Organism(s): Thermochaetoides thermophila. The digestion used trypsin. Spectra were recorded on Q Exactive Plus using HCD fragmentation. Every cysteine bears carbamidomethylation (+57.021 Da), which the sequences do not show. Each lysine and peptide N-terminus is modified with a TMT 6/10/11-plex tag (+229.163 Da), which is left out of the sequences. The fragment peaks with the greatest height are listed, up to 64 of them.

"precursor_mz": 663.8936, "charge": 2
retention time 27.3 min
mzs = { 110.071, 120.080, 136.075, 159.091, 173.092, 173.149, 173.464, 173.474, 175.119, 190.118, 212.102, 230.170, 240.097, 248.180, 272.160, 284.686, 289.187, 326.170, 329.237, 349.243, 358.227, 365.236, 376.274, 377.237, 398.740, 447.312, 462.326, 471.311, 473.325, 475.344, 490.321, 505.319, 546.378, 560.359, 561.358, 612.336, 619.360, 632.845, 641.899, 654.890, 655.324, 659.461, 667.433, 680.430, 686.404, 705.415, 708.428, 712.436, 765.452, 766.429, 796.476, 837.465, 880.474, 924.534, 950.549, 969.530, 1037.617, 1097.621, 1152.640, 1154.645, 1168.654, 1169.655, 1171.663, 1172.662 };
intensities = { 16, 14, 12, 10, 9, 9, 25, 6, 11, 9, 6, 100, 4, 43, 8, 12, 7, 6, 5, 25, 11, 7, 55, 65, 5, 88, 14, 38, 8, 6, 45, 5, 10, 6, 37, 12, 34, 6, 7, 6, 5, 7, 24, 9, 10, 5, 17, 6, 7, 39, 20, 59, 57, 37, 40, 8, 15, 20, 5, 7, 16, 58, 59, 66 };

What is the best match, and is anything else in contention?
FIAFGDAK
Posterior probability: 0.99
Other candidates: none

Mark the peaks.
m/z 376.27: y1 +K
m/z 447.31: y2 +A
m/z 619.36: y4 +GD
m/z 766.43: y5 +F
m/z 837.47: y6 +A
m/z 950.55: y7 +I
m/z 377.24: b1 +F
m/z 490.32: b2 +I
m/z 561.36: b3 +A
m/z 708.43: b4 +F
m/z 765.45: b5 +G
m/z 880.47: b6 +D
m/z 349.24: a1
m/z 462.33: a2
m/z 680.43: a4
m/z 654.89: p-H2O^2+
m/z 120.08: imm. F
m/z 230.17: cleaved tag